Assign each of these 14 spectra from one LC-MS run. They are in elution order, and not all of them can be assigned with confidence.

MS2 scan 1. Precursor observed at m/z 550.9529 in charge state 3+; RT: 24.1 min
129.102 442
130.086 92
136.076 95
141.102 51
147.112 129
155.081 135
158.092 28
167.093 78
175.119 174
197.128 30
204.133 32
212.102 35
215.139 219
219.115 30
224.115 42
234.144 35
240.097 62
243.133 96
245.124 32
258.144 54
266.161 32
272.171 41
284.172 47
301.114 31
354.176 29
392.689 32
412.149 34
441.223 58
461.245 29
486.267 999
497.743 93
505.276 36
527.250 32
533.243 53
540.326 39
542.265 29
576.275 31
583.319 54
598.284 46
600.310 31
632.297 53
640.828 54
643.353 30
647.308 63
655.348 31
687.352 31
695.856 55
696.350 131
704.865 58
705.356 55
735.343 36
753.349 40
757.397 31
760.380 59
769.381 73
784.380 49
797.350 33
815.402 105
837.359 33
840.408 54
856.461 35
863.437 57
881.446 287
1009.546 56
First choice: IEQDGVKPEDK[Carbamidomethyl]AHK, 70%
Peak identities:
* 147.112 = y1
* 284.172 = y2
* 540.326 = y4
* 655.348 = y5
* 784.380 = y6
* 881.446 = y7
* 441.223 = y7^2+
* 1009.546 = y8
* 505.276 = y8^2+
* 583.319 = y10^2+
* 640.828 = y11^2+
* 704.865 = y12^2+
* 769.381 = y13^2+
* 243.133 = b2
* 129.102 = y1-H2O
* 130.086 = y1-NH3
* 266.161 = y2-H2O
* 863.437 = y7-H2O
* 695.856 = y12-H2O^2+
* 696.350 = y12-NH3^2+
* 760.380 = y13-H2O^2+
* 215.139 = a2
* 301.114 = QDG internal
* 598.284 = PEDK[Carbamidomethyl]A internal
* 735.343 = PEDK[Carbamidomethyl]AH internal

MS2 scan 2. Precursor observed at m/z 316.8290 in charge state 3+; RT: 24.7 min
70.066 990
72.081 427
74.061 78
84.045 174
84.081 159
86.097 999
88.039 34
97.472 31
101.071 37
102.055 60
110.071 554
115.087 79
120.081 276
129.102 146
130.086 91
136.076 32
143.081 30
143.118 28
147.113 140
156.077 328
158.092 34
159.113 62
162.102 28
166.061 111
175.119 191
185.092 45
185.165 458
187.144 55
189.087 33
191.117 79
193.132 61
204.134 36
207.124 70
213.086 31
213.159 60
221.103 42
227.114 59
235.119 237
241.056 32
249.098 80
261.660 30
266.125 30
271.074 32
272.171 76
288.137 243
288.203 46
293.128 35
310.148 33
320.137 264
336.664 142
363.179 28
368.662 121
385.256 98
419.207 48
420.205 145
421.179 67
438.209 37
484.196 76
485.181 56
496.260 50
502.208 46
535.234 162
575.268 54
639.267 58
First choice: LVPHQM[Oxidation]AH, 55%
Peak identities:
* 156.077 = y1
* 227.114 = y2
* 502.208 = y4
* 639.267 = y5
* 320.137 = y5^2+
* 368.662 = y6^2+
* 213.159 = b2
* 438.209 = y4-CH4SO
* 484.196 = y4-H2O
* 485.181 = y4-NH3
* 575.268 = y5-CH4SO
* 288.137 = y5-CH4SO^2+
* 336.664 = y6-CH4SO^2+
* 185.165 = a2
* 207.124 = PH-CO internal
* 235.119 = PH internal
* 266.125 = HQ internal
* 363.179 = PHQ internal
* 70.066 = Imm-P
* 72.081 = Imm-V
* 84.045 = Imm-Q-NH3
* 86.097 = Imm-L/I
* 101.071 = Imm-Q
* 110.071 = Imm-H

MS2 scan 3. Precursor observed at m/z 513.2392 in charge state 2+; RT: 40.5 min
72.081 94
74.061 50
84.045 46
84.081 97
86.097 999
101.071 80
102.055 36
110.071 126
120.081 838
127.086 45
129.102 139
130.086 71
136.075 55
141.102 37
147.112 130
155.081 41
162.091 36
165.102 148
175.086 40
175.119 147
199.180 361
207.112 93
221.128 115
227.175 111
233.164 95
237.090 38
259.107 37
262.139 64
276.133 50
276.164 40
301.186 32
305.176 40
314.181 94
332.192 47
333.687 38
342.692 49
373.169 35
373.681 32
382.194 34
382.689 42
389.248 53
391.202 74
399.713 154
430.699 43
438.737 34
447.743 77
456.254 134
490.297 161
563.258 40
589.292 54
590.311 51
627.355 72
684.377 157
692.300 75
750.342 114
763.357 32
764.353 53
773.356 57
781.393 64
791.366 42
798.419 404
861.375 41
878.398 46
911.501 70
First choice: FQC[Carbamidomethyl]SLQN[Deamidated]K, 85%
Peak identities:
* 147.112 = y1
* 262.139 = y2
* 590.311 = y5
* 750.342 = y6
* 878.398 = y7
* 276.133 = b2
* 129.102 = y1-H2O
* 130.086 = y1-NH3
* 373.169 = y3-NH3
* 861.375 = y7-NH3
* 430.699 = y7-H2O^2+
* 259.107 = b2-NH3
* 84.045 = Imm-Q-NH3
* 84.081 = Imm-K-NH3
* 86.097 = Imm-L/I
* 101.071 = Imm-Q
* 120.081 = Imm-F

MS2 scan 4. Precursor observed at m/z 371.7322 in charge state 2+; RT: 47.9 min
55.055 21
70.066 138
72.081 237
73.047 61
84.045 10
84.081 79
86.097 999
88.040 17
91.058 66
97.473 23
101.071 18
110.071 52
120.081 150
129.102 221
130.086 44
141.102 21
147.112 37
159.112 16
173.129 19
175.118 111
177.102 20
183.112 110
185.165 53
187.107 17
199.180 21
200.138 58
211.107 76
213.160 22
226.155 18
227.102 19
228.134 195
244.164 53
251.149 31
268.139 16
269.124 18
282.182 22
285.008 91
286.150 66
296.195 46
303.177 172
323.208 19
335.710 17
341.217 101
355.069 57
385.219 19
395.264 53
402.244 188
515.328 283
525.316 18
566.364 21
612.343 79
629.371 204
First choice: KQAGIPK as its M+1 isotope, 15%; GAVLVQR, 10%
More than one peptide fits the precursor and some of the fragments.
Peak identities for the first candidate:
* 147.112 = y1
* 244.164 = y2
* 385.219 = b4
* 129.102 = y1-H2O
* 130.086 = y1-NH3
* 226.155 = y2-H2O
* 70.066 = Imm-P
* 84.045 = Imm-Q-NH3
* 84.081 = Imm-K-NH3
* 86.097 = Imm-L/I
* 101.071 = Imm-Q

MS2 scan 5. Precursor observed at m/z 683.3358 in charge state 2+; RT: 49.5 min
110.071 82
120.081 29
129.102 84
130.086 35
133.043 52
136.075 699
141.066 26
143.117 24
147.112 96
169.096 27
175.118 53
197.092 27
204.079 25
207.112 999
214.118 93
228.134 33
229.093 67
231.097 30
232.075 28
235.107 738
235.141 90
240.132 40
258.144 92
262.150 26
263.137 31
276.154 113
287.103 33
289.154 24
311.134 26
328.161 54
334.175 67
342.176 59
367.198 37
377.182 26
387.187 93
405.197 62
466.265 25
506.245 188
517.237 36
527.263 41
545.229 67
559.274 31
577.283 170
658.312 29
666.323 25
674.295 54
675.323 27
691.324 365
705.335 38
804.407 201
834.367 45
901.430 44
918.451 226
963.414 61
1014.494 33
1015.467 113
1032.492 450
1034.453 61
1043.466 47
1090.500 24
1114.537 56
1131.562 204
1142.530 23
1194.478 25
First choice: AYVNNLNATEEK, 99%
Peak identities:
* 147.112 = y1
* 276.154 = y2
* 405.197 = y3
* 506.245 = y4
* 577.283 = y5
* 691.324 = y6
* 804.407 = y7
* 918.451 = y8
* 1032.492 = y9
* 1131.562 = y10
* 235.107 = b2
* 334.175 = b3
* 129.102 = y1-H2O
* 130.086 = y1-NH3
* 258.144 = y2-H2O
* 387.187 = y3-H2O
* 559.274 = y5-H2O
* 674.295 = y6-NH3
* 901.430 = y8-NH3
* 1015.467 = y9-NH3
* 1114.537 = y10-NH3
* 545.229 = b5-NH3
* 658.312 = b6-NH3
* 207.112 = a2
* 214.118 = VN internal
* 228.134 = NL internal
* 229.093 = NN internal
* 231.097 = TE internal
* 235.141 = YV-CO internal
* 263.137 = YV internal
* 328.161 = VNN internal
* 342.176 = NNL internal
* 377.182 = YVN internal
* 136.075 = Imm-Y

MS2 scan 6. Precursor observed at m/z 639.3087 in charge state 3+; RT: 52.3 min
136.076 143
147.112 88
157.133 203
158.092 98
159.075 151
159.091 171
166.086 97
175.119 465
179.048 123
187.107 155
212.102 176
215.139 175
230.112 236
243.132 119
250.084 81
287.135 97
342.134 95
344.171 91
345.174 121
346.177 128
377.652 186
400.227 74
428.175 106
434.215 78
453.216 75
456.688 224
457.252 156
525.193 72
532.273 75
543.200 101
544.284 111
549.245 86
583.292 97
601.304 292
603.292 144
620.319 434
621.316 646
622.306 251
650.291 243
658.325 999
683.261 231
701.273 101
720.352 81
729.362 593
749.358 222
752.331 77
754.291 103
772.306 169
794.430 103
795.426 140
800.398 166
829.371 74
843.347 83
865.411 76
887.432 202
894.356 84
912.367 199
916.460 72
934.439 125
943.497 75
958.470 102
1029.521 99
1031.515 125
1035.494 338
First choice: ALPGGTDNASAASAAGGSGPQR as its M+3 isotope, 65%; ALPGGTDN[Deamidated]ASAASAAGGSGPQR as its M+2 isotope, 30%
Deamidation and a 13C precursor both add about 1 Da.
Peak identities for the first candidate:
* 175.119 = y1
* 400.227 = y3
* 457.252 = y4
* 544.284 = y5
* 601.304 = y6
* 658.325 = y7
* 729.362 = y8
* 800.398 = y9
* 887.432 = y10
* 958.470 = y11
* 158.092 = y1-NH3
* 583.292 = y6-H2O
* 157.133 = a2
* 212.102 = PGG internal
* 230.112 = ASA internal
* 287.135 = SAAG internal
* 428.175 = PGGTD internal

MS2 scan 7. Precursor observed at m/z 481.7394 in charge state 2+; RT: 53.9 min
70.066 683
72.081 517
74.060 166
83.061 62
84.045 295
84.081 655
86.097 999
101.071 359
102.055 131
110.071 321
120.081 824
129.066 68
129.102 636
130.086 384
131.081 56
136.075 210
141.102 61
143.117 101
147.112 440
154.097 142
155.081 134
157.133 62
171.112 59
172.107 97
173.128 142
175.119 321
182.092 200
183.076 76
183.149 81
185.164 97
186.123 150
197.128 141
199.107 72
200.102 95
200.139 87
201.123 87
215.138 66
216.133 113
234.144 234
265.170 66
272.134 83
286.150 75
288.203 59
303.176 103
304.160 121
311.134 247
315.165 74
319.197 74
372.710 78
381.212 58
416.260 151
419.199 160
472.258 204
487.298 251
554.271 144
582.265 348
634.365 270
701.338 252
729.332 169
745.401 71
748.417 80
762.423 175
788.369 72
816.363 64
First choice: RDFYFSK, 95%
Peak identities:
* 147.112 = y1
* 234.144 = y2
* 381.212 = y3
* 272.134 = b2
* 419.199 = b3
* 582.265 = b4
* 729.332 = b5
* 816.363 = b6
* 129.102 = y1-H2O
* 130.086 = y1-NH3
* 216.133 = y2-H2O
* 554.271 = a4
* 701.338 = a5
* 788.369 = a6
* 84.081 = Imm-K-NH3
* 120.081 = Imm-F
* 136.075 = Imm-Y

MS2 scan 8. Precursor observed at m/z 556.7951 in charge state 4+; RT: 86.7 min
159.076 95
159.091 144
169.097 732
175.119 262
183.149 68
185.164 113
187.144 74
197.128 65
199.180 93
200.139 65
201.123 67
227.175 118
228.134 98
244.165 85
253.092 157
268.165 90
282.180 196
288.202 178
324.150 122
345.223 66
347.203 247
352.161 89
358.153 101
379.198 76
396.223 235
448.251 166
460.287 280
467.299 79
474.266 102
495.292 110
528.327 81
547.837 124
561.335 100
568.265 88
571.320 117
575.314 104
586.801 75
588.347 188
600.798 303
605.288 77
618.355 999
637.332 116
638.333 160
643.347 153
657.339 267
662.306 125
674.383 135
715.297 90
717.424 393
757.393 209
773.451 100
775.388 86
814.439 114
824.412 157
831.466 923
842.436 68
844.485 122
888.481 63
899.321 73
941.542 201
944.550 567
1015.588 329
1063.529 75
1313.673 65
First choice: DHVYLQLH[Carbamidomethyl]HLPPEQLATR, 55%; DHVYLQLHH[Carbamidomethyl]LPPEQLATR, 15%
The doubt is over which residue is modified.
Peak identities for the first candidate:
* 175.119 = y1
* 347.203 = y3
* 460.287 = y4
* 588.347 = y5
* 814.439 = y7
* 253.092 = b2
* 352.161 = b3
* 1063.529 = b8
* 600.798 = b9^2+
* 1313.673 = b10
* 657.339 = b10^2+
* 571.320 = y5-NH3

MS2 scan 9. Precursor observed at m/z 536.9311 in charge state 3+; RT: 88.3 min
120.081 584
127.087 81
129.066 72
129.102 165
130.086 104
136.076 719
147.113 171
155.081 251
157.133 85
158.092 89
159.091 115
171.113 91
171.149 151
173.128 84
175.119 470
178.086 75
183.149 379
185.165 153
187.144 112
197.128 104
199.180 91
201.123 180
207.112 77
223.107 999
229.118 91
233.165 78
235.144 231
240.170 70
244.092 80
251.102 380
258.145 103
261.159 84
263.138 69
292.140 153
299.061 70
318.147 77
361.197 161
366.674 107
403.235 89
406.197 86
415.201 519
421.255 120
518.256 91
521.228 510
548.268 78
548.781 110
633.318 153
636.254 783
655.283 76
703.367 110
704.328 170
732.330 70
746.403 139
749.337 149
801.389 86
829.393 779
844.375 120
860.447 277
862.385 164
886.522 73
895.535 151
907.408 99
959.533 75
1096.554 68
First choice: SYVYGPIPH[Carbamidomethyl]TFDR, 35%
Peak identities:
* 175.119 = y1
* 366.674 = y5^2+
* 829.393 = y6
* 415.201 = y6^2+
* 1096.554 = y9
* 548.781 = y9^2+
* 251.102 = b2
* 158.092 = y1-NH3
* 406.197 = y6-H2O^2+
* 223.107 = a2
* 127.087 = GP-CO internal
* 155.081 = GP internal
* 235.144 = YV-CO internal
* 263.138 = YV internal
* 292.140 = PH[Carbamidomethyl] internal
* 318.147 = YGP internal
* 655.283 = PH[Carbamidomethyl]TFD internal
* 120.081 = Imm-F
* 136.076 = Imm-Y

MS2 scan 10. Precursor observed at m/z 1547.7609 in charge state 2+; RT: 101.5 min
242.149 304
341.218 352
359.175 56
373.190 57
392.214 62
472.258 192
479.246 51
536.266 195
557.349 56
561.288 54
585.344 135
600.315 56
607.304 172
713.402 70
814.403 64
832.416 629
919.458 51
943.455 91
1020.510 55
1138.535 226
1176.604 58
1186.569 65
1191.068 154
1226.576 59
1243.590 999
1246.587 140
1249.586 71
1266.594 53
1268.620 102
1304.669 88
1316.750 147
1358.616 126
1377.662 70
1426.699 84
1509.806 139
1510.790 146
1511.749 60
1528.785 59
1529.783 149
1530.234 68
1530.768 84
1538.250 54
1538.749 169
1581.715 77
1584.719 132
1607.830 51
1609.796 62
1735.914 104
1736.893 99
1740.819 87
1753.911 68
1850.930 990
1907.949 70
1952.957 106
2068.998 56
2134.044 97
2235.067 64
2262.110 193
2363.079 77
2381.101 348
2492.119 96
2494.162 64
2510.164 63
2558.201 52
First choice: LQVMIQPSEDIVRPEN[Deamidated]GPEQPQAGSSASK as its M+1 isotope, 90%
Peak identities:
* 392.214 = y4
* 479.246 = y5
* 536.266 = y6
* 607.304 = y7
* 832.416 = y9
* 1186.569 = y12
* 1243.590 = y13
* 1358.616 = y14
* 1584.719 = y16
* 1740.819 = y17
* 1952.957 = y19
* 2381.101 = y23
* 1191.068 = y23^2+
* 1426.699 = y27^2+
* 242.149 = b2
* 341.218 = b3
* 472.258 = b4
* 585.344 = b5
* 713.402 = b6
* 1509.806 = b13
* 1735.914 = b15
* 1850.930 = b16
* 1907.949 = b17
* 2134.044 = b19
* 2262.110 = b20
* 814.403 = y9-H2O
* 943.455 = y10-NH3
* 1226.576 = y13-NH3
* 1246.587 = y24-NH3^2+
* 557.349 = a5
* 1538.250 = prec-H2O^2+
* 1538.749 = prec-NH3^2+
* 359.175 = QVM internal
* 373.190 = MIQ internal

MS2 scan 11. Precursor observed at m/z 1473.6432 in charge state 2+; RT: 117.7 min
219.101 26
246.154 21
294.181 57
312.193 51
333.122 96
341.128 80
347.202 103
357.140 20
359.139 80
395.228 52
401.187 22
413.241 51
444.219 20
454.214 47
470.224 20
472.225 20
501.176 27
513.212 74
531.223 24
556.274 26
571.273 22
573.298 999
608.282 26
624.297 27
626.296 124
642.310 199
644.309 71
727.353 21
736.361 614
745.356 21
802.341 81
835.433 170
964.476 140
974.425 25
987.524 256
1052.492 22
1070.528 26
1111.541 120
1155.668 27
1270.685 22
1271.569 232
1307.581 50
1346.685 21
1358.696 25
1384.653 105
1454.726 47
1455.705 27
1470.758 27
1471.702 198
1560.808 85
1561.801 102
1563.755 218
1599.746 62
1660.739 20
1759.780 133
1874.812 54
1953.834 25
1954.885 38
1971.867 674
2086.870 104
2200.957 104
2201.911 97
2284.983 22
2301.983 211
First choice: TAC[Carbamidomethyl]PTITNDPDC[Carbamidomethyl]QSLC[Carbamidomethyl]FEVYPETAR as its M+1 isotope, 99%
Peak identities:
* 246.154 = y2
* 347.202 = y3
* 573.298 = y5
* 736.361 = y6
* 835.433 = y7
* 964.476 = y8
* 1111.541 = y9
* 1271.569 = y10
* 1384.653 = y11
* 1471.702 = y12
* 1599.746 = y13
* 1759.780 = y14
* 1874.812 = y15
* 1971.867 = y16
* 2086.870 = y17
* 2200.957 = y18
* 2301.983 = y19
* 333.122 = b3
* 531.223 = b5
* 644.309 = b6
* 745.356 = b7
* 974.425 = b9
* 556.274 = y5-NH3
* 1953.834 = y16-H2O
* 2284.983 = y19-NH3
* 513.212 = b5-H2O
* 626.296 = b6-H2O
* 727.353 = b7-H2O
* 294.181 = PTI-H2O internal
* 312.193 = PTI internal
* 341.128 = C[Carbamidomethyl]PT-H2O internal
* 359.139 = C[Carbamidomethyl]PT internal
* 413.241 = PTIT internal
* 472.225 = C[Carbamidomethyl]PTI internal
* 501.176 = PDC[Carbamidomethyl]Q internal
* 642.310 = PTITND internal

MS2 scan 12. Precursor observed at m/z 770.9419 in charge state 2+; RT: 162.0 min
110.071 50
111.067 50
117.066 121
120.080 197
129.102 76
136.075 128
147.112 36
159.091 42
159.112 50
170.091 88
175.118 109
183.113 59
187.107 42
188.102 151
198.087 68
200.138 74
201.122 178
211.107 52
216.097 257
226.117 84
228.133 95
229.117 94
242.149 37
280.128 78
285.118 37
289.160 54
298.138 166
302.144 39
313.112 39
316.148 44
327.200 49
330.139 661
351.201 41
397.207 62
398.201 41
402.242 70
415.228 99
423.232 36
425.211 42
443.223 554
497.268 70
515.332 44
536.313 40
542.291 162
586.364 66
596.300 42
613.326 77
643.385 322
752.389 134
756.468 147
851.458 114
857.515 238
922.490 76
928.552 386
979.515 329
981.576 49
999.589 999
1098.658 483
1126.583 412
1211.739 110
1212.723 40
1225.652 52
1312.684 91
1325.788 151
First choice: [Carbamidomethyl]-SANLVAATLGAILNR, 70%
Peak identities:
* 175.118 = y1
* 289.160 = y2
* 402.242 = y3
* 515.332 = y4
* 586.364 = y5
* 643.385 = y6
* 756.468 = y7
* 857.515 = y8
* 928.552 = y9
* 999.589 = y10
* 1098.658 = y11
* 1211.739 = y12
* 1325.788 = y13
* 216.097 = b2
* 330.139 = b3
* 443.223 = b4
* 542.291 = b5
* 613.326 = b6
* 981.576 = y10-H2O
* 198.087 = b2-H2O
* 313.112 = b3-NH3
* 425.211 = b4-H2O
* 596.300 = b6-NH3
* 117.066 = a1
* 188.102 = a2
* 302.144 = a3
* 415.228 = a4
* 200.138 = NL-CO internal
* 228.133 = NL internal
* 242.149 = VAA internal
* 327.200 = NLV internal

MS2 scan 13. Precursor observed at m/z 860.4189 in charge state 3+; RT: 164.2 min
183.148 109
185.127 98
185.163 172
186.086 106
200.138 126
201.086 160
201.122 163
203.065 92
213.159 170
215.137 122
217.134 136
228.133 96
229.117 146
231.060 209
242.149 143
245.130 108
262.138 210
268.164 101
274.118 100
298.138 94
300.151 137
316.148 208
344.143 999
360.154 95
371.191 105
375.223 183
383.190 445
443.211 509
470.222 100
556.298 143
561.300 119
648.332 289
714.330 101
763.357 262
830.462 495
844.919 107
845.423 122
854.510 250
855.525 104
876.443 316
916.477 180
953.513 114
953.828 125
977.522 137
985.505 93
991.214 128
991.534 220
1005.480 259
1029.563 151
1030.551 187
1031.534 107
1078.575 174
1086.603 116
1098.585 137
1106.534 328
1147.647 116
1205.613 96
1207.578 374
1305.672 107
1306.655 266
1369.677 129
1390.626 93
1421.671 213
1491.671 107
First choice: DDLVLMDSPGIDVTTELDSWIDK as its M+2 isotope, 99%
Peak identities:
* 262.138 = y2
* 375.223 = y3
* 561.300 = y4
* 648.332 = y5
* 763.357 = y6
* 876.443 = y7
* 1005.480 = y8
* 1106.534 = y9
* 1207.578 = y10
* 1306.655 = y11
* 1421.671 = y12
* 844.919 = y15^2+
* 231.060 = b2
* 344.143 = b3
* 443.211 = b4
* 556.298 = b5
* 203.065 = a2
* 316.148 = a3
* 185.163 = LV-CO internal
* 201.122 = VT internal
* 213.159 = LV internal
* 217.134 = LM-CO internal
* 229.117 = DL internal
* 245.130 = LM internal
* 268.164 = PGI internal
* 274.118 = SW internal
* 360.154 = LMD internal
* 383.190 = PGID internal
* 845.423 = y15^2+ M+1

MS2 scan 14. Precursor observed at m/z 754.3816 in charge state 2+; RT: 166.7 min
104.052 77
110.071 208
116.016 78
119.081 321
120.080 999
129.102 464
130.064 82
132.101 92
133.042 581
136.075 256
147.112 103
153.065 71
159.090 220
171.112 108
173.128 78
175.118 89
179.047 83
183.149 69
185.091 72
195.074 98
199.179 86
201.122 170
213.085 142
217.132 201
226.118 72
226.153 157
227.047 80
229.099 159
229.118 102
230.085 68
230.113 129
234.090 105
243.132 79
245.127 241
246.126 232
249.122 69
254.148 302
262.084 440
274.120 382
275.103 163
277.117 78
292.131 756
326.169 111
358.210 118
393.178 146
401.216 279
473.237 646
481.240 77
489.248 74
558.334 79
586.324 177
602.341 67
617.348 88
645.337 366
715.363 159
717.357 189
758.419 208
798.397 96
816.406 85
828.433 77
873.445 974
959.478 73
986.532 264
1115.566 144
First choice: [Carbamidomethyl]-VPFPFLDIETC[Carbamidomethyl]I, 70%
Peak identities:
* 132.101 = y1
* 292.131 = y2
* 393.178 = y3
* 254.148 = b2
* 401.216 = b3
* 645.337 = b5
* 758.419 = b6
* 873.445 = b7
* 986.532 = b8
* 1115.566 = b9
* 274.120 = y2-H2O
* 129.102 = a1
* 226.153 = a2
* 201.122 = LD-CO internal
* 217.132 = PF-CO internal
* 229.118 = LD internal
* 234.090 = TC[Carbamidomethyl]-CO internal
* 243.132 = IE internal
* 245.127 = PF internal
* 262.084 = TC[Carbamidomethyl] internal
* 358.210 = PFL internal
* 473.237 = PFLD internal
* 489.248 = PFPF internal
* 586.324 = PFLDI internal
* 715.363 = PFLDIE internal
* 717.357 = PFPFLD internal
* 120.080 = Imm-F
* 133.042 = Imm-C(cam)

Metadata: The sample derives from Mus musculus. Experimental condition: genotype: wild type. Proteolysis was carried out with trypsin. MS/MS on Q Exactive Plus, fragmentation by HCD.